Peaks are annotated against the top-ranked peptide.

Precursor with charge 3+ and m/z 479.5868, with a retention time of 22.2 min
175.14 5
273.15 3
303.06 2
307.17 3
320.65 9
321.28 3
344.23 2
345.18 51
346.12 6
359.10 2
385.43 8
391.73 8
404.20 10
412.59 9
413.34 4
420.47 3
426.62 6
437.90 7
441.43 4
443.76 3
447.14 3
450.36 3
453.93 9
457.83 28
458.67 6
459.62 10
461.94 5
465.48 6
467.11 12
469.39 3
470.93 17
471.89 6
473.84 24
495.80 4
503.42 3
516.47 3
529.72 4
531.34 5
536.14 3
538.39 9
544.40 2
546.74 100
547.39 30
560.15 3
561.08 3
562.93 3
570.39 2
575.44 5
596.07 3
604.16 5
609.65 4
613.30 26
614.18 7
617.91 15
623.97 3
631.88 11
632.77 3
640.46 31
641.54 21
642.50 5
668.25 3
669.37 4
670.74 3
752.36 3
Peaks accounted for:
175.14: y1
613.30: y4
453.93: y6^2
546.74: y7^2
345.18: b1
531.34: b2
668.25: b3
412.59: b4^2
631.88: b7^2
640.46: a3
404.20: b4-17^2 or b4-18^2
473.84: p-18^3
614.18: y4 M+1
Matches:
* [TMT6plex]-DWHRPC[Nethylmaleimide]LR [0.99]
Modified residues: a TMT 6/10/11-plex tag on the N-terminus and N-ethylmaleimide on C6
Molecular formula: C61[13C]4H98N19[15N]O15S
Monoisotopic mass: 1435.7346 Da
Mass error: +2.8 ppm
Share of listed intensity explained: 48%
Backbone bonds with an ion: 5 of 7
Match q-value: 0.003
From protein: Cysteine-rich protein 2 (Crip2, Q9DCT8)
Protein positions: 145-152
Taxon: Mus musculus
Residues the ladder does not order: P5-L7

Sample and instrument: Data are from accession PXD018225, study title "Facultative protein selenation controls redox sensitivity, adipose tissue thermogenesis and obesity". The sample under study is from Mus musculus. Digestion enzyme: trypsin. Instrument: LTQ Orbitrap Velos, CID. Expect fragment mass errors of up to 0.5 m/z.